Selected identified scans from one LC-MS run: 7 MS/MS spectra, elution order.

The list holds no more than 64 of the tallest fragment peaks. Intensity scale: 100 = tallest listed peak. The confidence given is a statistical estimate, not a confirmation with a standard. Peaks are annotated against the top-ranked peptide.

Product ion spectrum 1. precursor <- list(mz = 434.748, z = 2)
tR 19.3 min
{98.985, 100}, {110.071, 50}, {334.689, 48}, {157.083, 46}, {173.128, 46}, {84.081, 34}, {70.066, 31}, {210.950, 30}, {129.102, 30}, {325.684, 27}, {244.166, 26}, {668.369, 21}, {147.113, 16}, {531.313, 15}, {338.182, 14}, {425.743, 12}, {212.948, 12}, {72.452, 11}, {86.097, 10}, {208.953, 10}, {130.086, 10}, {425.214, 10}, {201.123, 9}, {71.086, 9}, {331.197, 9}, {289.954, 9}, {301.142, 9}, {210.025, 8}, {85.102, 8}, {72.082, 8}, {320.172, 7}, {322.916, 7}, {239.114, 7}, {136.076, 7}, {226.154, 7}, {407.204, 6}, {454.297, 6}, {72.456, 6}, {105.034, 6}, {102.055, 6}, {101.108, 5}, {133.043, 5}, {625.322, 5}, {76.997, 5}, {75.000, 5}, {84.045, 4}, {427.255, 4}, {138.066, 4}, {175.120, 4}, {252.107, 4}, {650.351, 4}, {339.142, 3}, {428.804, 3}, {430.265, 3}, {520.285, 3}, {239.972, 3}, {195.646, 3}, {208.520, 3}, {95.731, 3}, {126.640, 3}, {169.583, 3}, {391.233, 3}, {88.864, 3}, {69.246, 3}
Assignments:
ion	m/z
P immonium	70.066
V immonium	72.082
K-NH3 immonium	84.081
L/I immonium	86.097
K immonium	101.108
H immonium	110.071
y1-H2O	129.102
y1-NH3	130.086
y1	147.113
a2	173.128
b2	201.123
y2-H2O	226.154
internal HT	239.114
y2	244.166
b3-H2O	320.172
y6-H2O++	325.684
y3	331.197
y6++	334.689
b3	338.182
y7++	391.233
internal HTVS	425.214
precursor-H2O++	425.743
y4	430.265
b5-H2O	520.285
y5	531.313
b6	625.322
y6	668.369
Sequence: SLHTVSPK, almost certain, 99%

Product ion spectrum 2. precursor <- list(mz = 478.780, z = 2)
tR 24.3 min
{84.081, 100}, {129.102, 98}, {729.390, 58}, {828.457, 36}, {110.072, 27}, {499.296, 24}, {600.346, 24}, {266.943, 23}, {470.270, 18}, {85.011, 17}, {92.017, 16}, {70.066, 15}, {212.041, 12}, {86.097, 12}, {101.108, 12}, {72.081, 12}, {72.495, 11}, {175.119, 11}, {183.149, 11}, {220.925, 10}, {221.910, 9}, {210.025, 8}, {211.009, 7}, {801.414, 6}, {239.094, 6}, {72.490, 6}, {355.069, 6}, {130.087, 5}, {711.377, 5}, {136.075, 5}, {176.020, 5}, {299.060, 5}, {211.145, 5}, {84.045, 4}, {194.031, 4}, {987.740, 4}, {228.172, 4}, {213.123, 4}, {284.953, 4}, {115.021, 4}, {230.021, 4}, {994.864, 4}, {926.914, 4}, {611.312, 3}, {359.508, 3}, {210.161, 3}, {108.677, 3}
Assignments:
ion	m/z
P immonium	70.066
V immonium	72.081
E-H2O immonium	84.045
K-NH3 immonium	84.081
a1	101.108
y1	175.119
b2-H2O	210.161
b2-NH3	211.145
b2	228.172
precursor-NH3++	470.270
y4	499.296
y5	600.346
y6-H2O	711.377
y6	729.390
y7	828.457
Sequence: KVETPVQR, almost certain, 99%

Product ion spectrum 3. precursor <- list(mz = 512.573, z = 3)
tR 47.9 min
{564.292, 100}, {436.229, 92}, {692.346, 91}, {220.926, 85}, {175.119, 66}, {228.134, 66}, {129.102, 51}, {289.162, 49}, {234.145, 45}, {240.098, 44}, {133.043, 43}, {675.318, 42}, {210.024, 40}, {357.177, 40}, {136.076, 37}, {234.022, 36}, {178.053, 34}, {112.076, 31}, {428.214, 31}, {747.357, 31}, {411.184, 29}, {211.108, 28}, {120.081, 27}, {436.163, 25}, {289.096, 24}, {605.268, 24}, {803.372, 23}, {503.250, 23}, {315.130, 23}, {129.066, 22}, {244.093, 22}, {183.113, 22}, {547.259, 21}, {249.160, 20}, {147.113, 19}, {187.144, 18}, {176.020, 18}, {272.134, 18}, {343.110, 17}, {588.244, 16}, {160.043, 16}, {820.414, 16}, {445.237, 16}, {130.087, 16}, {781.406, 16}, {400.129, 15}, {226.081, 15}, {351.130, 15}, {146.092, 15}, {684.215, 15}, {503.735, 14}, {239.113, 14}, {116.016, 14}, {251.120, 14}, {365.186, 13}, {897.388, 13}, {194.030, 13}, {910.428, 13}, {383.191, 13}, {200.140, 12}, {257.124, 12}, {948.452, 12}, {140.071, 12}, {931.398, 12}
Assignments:
ion	m/z
F immonium	120.081
C(cam) immonium	133.043
y1	175.119
a2	200.140
b2-NH3	211.108
internal NE-H2O	226.081
b2	228.134
internal NE	244.093
internal QQ	257.124
y2-NH3	272.134
internal C(cam)Q	289.096
y2	289.162
internal NEA	315.130
b3	357.177
b4-NH3	411.184
b4	428.214
y3	436.229
y4-NH3	547.259
y4	564.292
b5	588.244
y5-NH3	675.318
y5	692.346
y6-NH3	803.372
y6	820.414
Sequence: LNEAC(cam)QQQQFNR, almost certain, 99%

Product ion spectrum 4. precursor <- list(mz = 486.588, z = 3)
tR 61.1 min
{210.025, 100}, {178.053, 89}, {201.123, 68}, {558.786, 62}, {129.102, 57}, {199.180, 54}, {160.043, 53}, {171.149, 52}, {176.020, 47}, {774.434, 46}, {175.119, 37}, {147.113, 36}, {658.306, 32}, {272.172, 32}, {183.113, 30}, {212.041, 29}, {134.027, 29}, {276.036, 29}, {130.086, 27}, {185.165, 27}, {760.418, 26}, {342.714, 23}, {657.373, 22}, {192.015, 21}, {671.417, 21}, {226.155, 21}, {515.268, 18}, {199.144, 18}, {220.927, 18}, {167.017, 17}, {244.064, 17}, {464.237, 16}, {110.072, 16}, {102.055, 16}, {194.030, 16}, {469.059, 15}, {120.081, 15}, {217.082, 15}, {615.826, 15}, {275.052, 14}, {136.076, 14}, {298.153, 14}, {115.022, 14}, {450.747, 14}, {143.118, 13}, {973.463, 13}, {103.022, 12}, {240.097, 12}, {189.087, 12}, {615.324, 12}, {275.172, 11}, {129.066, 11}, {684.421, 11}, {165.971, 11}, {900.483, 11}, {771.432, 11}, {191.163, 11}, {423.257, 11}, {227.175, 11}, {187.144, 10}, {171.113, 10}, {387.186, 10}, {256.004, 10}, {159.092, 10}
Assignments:
ion	m/z
a1	102.055
y1	175.119
a2	201.123
y2	272.172
y8++	450.747
y9++	515.268
y10++	558.786
y11++	615.324
y11++ isotope	615.826
y6	671.417
y8	900.483
Sequence: EVISENDGTKIPR, highly likely, 90%

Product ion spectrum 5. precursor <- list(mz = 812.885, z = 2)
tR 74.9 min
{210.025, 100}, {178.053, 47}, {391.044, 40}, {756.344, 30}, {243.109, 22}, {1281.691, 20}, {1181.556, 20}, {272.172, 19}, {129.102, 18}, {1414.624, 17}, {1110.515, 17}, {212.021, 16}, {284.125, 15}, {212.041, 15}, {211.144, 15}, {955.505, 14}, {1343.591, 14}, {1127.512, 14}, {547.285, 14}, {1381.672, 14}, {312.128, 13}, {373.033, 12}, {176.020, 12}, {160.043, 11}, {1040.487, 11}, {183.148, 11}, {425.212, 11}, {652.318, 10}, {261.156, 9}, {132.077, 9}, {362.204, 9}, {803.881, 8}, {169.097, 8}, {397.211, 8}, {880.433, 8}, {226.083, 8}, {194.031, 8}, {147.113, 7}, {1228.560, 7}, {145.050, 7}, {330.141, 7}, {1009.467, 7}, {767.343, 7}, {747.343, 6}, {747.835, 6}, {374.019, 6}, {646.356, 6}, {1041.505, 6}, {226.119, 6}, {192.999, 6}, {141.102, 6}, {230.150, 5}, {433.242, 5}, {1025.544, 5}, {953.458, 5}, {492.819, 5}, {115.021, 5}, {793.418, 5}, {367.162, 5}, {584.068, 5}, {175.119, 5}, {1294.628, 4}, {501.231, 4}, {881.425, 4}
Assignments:
ion	m/z
y1-H2O	129.102
y1	147.113
a2	183.148
b2	211.144
y2	261.156
internal PAD	284.125
y3	362.204
b4	397.211
y4	433.242
y5	547.285
y6	646.356
y14-H2O++	747.343
y14-NH3++	747.835
y14++	756.344
y7	793.418
precursor-H2O++	803.881
y8	953.458
y9	1040.487
y10	1127.512
y11	1228.560
y12	1343.591
y13	1414.624
Sequence: LPADTSSC(cam)FVNATNK, almost certain, 99%
Probably co-isolated: NQSLATEIDNHEPR [z=2] - y1 175.119, b2 243.109, y2 272.172, b3 330.141, y5 652.318, y6 767.343, y7 880.433, y8 1009.467, y9 1110.515, y10 1181.556, y12 1381.672

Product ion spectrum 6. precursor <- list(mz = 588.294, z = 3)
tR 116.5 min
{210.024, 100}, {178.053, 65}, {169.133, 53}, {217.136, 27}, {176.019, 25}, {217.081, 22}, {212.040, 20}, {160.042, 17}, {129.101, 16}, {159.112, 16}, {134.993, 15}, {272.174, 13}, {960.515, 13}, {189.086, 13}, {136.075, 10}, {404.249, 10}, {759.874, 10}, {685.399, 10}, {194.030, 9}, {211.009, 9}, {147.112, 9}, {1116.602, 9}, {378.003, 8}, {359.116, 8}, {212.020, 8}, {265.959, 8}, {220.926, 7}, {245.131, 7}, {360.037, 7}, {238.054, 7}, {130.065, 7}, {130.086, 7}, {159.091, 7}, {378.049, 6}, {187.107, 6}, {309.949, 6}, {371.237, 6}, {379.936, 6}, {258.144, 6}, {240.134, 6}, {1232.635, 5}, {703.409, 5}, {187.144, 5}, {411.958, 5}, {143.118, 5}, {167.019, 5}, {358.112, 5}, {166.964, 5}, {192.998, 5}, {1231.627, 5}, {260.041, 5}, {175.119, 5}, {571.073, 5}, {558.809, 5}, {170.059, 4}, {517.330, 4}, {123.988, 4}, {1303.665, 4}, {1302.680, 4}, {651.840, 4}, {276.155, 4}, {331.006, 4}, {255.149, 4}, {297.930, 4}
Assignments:
ion	m/z
y1-H2O	129.101
y1-NH3	130.086
y1	147.112
W immonium	159.091
a2	217.136
b2	245.131
y2-H2O	258.144
y2	276.155
y3	404.249
y4	517.330
y9++	558.809
y11++	651.840
y5-H2O	685.399
y5	703.409
y13++	759.874
y7	960.515
y9	1116.602
y10	1231.627
y10 isotope	1232.635
y11	1302.680
Sequence: LMSEADGVEQWIKEK, almost certain, 99%

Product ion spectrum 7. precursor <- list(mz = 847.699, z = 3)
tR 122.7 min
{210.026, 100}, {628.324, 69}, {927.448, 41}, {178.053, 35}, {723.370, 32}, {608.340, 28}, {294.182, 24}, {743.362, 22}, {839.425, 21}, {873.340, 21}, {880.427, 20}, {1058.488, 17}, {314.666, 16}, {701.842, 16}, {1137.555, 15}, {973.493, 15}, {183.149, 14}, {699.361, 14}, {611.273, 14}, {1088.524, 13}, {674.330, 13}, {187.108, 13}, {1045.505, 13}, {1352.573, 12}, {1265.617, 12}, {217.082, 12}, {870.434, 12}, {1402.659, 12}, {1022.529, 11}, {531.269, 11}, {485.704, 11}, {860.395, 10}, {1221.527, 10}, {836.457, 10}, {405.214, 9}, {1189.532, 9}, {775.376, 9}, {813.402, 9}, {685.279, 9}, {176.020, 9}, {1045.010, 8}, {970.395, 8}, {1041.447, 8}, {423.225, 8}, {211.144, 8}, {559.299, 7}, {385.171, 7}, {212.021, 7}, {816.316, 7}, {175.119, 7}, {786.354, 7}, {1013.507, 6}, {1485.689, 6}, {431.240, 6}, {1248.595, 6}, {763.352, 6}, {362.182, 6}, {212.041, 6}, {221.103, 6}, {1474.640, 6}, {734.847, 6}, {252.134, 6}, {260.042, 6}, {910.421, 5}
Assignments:
ion	m/z
y1	175.119
internal GPP	252.134
y5++	314.666
y4	531.269
internal PPPGMM	611.273
y5	628.324
b6	685.279
y6	699.361
y15++	786.354
y7	813.402
b7	816.316
y8	870.434
b8	873.340
y9-NH3	910.421
y9	927.448
b9	970.395
y10-NH3	1041.447
y10	1058.488
y11	1189.532
b12	1221.527
b13	1352.573
y14	1474.640
Sequence: MPPNMNMGPPPGMMMGGNAPPQMR, almost certain, 99%

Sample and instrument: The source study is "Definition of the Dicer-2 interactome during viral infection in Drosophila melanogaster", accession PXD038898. The sample was sourced from Drosophila melanogaster. The study maps in vivo protein partners of Dicer-2 in adult fruit flies by anti-GFP immunoprecipitation and mass spectrometry. Dicer-2 null flies complemented with wild-type, helicase-mutant or RNase III-mutant GFP::Dicer-2 were compared with control lines (wild-type and GFP-expressing) after mock (TRIS) or Drosophila C virus injection, in triplicate. Whole flies lysed, anti-GFP immunoprecipitation (uMACS), methanol/ammonium acetate precipitation, reduction-alkylation, trypsin digestion; nanoLC C18 reversed-phase, Q Exactive Plus, positive mode DDA, HCD; spectral counting. Experimental condition: material: whole adult flies; extract: anti-GFP immunoprecipitate. Digest: trypsin.